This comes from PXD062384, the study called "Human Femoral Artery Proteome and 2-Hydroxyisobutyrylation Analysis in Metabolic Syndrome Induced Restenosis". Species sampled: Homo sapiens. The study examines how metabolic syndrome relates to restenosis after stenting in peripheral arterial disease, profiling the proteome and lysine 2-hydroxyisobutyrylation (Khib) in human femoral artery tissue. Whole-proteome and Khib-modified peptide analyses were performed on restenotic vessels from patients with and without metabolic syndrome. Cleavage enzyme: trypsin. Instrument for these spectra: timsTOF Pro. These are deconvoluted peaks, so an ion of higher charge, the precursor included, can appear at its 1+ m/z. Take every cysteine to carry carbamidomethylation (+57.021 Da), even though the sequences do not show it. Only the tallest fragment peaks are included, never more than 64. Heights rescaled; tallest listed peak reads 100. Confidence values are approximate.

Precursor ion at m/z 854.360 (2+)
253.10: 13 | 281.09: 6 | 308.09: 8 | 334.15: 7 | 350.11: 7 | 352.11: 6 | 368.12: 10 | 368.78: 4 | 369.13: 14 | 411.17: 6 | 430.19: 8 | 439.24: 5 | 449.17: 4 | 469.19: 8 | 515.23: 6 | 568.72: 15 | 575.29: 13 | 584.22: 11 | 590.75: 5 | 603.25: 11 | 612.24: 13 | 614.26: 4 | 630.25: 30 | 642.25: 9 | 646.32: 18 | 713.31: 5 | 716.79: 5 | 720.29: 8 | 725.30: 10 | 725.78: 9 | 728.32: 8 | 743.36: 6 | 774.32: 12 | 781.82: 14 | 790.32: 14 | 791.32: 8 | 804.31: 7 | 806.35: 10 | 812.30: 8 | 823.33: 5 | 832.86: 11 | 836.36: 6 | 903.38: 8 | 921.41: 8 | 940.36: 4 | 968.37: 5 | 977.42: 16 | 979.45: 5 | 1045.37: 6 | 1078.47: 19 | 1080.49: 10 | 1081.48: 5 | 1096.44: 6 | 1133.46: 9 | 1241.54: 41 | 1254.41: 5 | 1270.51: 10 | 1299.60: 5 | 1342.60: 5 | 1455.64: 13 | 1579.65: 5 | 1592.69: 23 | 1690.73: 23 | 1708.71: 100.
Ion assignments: 575.29 y4, 646.32 y5, 806.35 y6, 977.42 y8, 1078.47 y9, 1241.54 y10, 1455.64 y12, 728.32 y12++, 1592.69 y13, 253.10 b2, 368.12 b3, 630.25 b5, 1270.51 b11, 903.38 y7-NH3, 350.11 b3-H2O, 449.17 b4-H2O, 612.24 b5-H2O, 1045.37 b9-NH3
Proposed peptides: {"DHDVYTGNCAHYQK": "near certain"}
Elemental formula: C72H102N22O25S; Bonds covered: 10 of 13; Source protein: Angiopoietin-related protein 2 (ANGPTL2, Q9UKU9); Taxon: Homo sapiens; Observed mass: 1706.705 Da; Stretches of unproven order: G7-N8, Y12-K14